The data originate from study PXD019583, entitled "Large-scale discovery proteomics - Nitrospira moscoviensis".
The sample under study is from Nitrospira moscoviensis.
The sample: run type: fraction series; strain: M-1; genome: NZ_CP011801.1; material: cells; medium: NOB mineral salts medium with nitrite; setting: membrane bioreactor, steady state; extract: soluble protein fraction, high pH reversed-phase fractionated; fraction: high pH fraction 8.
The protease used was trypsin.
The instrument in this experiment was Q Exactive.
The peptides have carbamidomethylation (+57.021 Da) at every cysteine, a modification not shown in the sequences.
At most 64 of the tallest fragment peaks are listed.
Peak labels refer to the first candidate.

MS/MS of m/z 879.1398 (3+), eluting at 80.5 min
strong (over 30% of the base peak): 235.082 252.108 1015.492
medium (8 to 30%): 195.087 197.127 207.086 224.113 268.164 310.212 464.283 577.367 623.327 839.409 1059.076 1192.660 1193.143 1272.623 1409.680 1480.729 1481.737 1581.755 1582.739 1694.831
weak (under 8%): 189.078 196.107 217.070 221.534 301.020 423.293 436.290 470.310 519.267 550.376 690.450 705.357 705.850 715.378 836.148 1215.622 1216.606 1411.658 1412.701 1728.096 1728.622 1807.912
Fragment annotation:
b2: 252.108
b2-17: 235.082
y9: 1015.492
y12: 1272.623
y13: 1409.680
int. PGLPVI: 577.367
int. LPV: 310.212
y15: 1581.755
y23^2+: 1192.660
a2: 224.113
y16: 1694.831
int. PGLPV: 464.283
y20^2+: 1059.076
int. PGL: 268.164
y14 isotope: 1481.737
int. PV: 197.127
int. HG: 195.087
y14: 1480.729
y16-17^2+: 839.409
y11: 1215.622
y17: 1807.912
int. LPVI: 423.293
b5: 519.267
y13^2+: 705.357
b7: 715.378
Ranked matches: {"NHPGLPVIILTAHGSIPNAVEAMQR": "90%"}
Mods: none; Error: -3.4 ppm; Share of listed intensity explained: 79%; Backbone bonds with an ion: 11 of 24; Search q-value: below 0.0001; Source protein: Putative DNA-binding response regulator in two-component system (yfhA, A0A0K2GCF9); Measured neutral mass: 2634.398 Da